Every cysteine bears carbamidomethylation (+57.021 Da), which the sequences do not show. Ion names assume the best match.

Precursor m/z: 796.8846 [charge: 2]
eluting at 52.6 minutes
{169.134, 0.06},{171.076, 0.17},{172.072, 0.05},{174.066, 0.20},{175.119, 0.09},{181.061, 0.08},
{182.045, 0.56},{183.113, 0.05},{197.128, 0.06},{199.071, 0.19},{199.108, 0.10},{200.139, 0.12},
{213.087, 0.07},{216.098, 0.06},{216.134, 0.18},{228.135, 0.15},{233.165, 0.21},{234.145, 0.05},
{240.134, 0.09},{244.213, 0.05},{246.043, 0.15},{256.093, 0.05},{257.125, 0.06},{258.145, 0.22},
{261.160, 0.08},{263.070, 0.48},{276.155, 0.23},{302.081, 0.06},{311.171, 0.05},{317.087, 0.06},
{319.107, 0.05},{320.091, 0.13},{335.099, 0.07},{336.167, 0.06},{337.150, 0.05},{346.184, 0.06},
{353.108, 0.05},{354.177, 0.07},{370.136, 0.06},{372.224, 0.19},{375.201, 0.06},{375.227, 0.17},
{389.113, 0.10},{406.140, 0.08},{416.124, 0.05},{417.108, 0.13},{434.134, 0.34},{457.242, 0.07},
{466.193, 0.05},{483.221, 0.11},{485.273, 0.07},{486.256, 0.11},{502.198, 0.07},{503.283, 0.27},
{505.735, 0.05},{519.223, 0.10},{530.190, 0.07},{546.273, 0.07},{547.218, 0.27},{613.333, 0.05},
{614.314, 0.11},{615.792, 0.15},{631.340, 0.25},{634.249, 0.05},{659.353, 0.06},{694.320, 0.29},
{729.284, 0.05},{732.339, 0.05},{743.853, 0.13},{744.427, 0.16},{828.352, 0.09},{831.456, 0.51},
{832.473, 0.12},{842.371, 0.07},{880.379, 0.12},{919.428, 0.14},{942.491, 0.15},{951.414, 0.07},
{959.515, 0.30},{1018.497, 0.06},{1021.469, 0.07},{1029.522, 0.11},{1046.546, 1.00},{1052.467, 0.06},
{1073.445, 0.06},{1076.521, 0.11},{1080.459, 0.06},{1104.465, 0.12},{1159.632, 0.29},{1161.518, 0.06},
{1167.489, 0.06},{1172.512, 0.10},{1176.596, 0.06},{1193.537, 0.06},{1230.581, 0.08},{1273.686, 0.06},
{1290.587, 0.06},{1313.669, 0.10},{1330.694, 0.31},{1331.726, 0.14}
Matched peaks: 276.155 (y2); 375.227 (y3); 503.283 (y4); 631.340 (y5); 744.427 (y6); 831.456 (y7); 959.515 (y8); 1046.546 (y9); 1159.632 (y10); 1273.686 (y11); 1330.694 (y12); 263.070 (b2); 320.091 (b3); 434.134 (b4); 547.218 (b5); 634.249 (b6); 258.145 (y2-H2O); 485.273 (y4-H2O); 486.256 (y4-NH3); 613.333 (y5-H2O); 614.314 (y5-NH3); 942.491 (y8-NH3); 1029.522 (y9-NH3); 1313.669 (y12-NH3); 199.071 (b2-CH4SO); 256.093 (b3-CH4SO); 302.081 (b3-H2O); 370.136 (b4-CH4SO); 416.124 (b4-H2O); 417.108 (b4-NH3); 483.221 (b5-CH4SO); 530.190 (b5-NH3); 406.140 (a4); 519.223 (a5); 172.072 (internal GN); 200.139 (internal NL-CO); 216.098 (internal SQ); 228.135 (internal NL); 257.125 (internal QQ); 319.107 (internal M[+15.9949]GN); 457.242 (internal QSLQ)
Top candidate: DM[+15.9949]GNLSQSLQQVEK, confident, 99%
Monoisotopic mass: 1591.7512 Da | Explained intensity: 55% | Bonds covered: 11 of 13 | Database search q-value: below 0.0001 | Taxon: Entamoeba histolytica | Order taken from the database: D1-M2, E13-K14

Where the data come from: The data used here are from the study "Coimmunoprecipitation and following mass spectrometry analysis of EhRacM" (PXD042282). The origin of the sample is Entamoeba histolytica HM-1:IMSS. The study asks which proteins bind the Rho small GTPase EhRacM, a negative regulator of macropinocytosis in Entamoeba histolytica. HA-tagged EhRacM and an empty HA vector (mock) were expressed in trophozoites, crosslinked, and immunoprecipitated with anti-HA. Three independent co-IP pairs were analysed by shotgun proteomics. The digest was prepared with trypsin. Spectra from Orbitrap Fusion Lumos.